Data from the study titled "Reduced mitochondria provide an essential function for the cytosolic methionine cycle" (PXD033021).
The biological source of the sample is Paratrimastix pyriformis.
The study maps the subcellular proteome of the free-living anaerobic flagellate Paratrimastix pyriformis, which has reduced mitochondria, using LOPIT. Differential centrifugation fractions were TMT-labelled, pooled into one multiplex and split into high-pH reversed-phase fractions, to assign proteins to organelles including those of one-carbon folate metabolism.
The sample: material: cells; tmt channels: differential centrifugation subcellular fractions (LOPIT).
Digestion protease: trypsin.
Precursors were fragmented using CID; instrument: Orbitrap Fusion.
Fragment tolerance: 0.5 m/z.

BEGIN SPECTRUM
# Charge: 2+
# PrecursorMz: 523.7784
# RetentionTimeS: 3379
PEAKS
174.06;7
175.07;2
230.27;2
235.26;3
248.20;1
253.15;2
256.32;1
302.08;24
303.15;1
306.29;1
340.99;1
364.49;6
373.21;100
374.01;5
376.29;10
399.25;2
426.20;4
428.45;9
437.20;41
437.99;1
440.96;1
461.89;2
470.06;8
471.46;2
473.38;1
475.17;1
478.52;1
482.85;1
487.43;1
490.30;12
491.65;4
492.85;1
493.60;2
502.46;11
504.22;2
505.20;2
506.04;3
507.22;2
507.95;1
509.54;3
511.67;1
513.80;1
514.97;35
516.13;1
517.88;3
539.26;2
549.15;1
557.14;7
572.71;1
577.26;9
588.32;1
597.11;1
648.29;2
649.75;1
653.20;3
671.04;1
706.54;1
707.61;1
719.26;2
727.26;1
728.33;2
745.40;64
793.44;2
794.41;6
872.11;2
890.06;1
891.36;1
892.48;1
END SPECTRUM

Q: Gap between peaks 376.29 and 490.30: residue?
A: The separation is 114.01, consistent with asparagine (N) at residue mass 114.04.

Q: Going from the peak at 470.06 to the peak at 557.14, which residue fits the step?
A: The gap is 87.08, which matches serine (S), residue mass 87.03.

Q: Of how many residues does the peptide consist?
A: 7 residues in total.

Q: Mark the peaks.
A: 373.21: y5^2, 745.40: y5, 437.20: y6^2, 514.97: prec-H2O^2, 302.08: b2, 490.30: y2, 376.29: y1, 577.26: y3, 428.45: y6-H2O^2, 470.06: b4, 557.14: b5, 174.06: b1, 653.20: b6-H2O, 728.33: y5-NH3, 648.29: y4

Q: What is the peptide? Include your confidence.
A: (ac)-MQPASNK(tmt) (very strong)

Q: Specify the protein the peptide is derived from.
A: DUF4203 domain-containing protein (PAPYR_6830, A0ABQ8UGZ8), residues 2 to 8.

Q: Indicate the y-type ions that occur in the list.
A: y1, y2, y3, y4, y5 and y6.

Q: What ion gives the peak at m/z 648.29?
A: m/z 648.29 is labelled y4, which refers to the last 4 residues (ASNK), charge 1+.